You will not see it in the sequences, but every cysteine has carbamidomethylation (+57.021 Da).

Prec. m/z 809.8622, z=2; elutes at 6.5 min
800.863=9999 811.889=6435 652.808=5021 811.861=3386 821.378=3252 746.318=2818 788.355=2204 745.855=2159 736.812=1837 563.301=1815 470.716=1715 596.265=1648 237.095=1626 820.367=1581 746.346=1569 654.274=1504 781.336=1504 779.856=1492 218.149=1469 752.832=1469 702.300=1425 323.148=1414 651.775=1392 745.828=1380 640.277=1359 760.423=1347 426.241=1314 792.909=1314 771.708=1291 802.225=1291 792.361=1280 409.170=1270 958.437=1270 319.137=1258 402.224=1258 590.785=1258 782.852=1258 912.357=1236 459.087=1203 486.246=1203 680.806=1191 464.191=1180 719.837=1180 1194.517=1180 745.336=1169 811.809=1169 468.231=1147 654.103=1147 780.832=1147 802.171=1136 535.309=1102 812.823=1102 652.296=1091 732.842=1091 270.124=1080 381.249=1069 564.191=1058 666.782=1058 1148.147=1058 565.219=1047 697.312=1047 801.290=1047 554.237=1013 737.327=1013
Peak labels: y2 at 218.149, y4 at 426.241, b7(2+) at 464.191, y8-18(2+) at 470.716, y5 at 563.301, y11(2+) at 652.296, b12(2+) at 736.812, y12(2+) at 745.336, precursor-18(2+) at 800.863, y7 at 821.378, y8 at 958.437
Matches: {"EWIMTHEEHHAAK": "uncertain, 60%"}

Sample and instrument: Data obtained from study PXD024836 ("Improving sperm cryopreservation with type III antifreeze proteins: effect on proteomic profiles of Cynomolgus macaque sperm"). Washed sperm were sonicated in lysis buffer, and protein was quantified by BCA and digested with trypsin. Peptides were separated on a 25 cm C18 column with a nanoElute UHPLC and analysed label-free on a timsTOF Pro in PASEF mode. Conditions of this sample: organism: Macaca fascicularis; material: sperm. Digestion protease: trypsin. Data were collected on timsTOF Pro.